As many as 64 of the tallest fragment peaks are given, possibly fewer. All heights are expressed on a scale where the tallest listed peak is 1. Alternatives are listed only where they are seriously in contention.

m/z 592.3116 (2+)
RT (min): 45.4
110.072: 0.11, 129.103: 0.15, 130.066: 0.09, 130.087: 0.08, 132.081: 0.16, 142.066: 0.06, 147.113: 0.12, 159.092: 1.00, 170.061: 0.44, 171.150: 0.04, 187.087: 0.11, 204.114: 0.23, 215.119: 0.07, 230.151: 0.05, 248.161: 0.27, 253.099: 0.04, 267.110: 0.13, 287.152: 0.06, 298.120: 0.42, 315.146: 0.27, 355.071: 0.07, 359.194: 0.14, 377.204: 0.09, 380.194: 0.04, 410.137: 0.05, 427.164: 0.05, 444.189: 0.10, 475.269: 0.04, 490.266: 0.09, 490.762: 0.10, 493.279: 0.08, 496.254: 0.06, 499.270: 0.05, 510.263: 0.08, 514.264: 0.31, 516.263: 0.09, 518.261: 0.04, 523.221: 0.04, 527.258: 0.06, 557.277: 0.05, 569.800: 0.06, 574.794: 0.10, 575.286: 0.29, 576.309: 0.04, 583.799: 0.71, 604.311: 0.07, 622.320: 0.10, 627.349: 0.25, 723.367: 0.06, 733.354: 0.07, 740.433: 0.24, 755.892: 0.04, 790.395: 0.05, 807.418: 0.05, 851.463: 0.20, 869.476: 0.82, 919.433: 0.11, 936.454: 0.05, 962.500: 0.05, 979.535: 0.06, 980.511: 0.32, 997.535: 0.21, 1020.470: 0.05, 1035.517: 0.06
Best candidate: WQELLHETK [very high]
Intensity explained: 71%; Bond coverage: 8 of 8; Organism: Homo sapiens; Neutral mass: 1182.609 Da; Order not shown by the fragments: none
Identified fragments: 147.113: y1, 248.161: y2, 377.204: y3, 514.264: y4, 627.349: y5, 740.433: y6, 869.476: y7, 997.535: y8, 499.270: y8^2, 315.146: b2, 444.189: b3, 557.277: b4, 807.418: b6, 936.454: b7, 129.103: y1-18, 130.087: y1-17, 230.151: y2-18, 359.194: y3-18, 496.254: y4-18, 851.463: y7-18, 980.511: y8-17, 490.266: y8-18^2, 490.762: y8-17^2, 298.120: b2-17, 427.164: b3-17, 790.395: b6-17, 919.433: b7-17, 287.152: a2, 583.799: p-17^2, 267.110: int(HE), 380.194: int(LHE), 493.279: int(ELLH), 110.072: H immonium, 159.092: W immonium

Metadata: In terms of species, the sample is from Homo sapiens. The spectra were recorded with HCD fragmentation.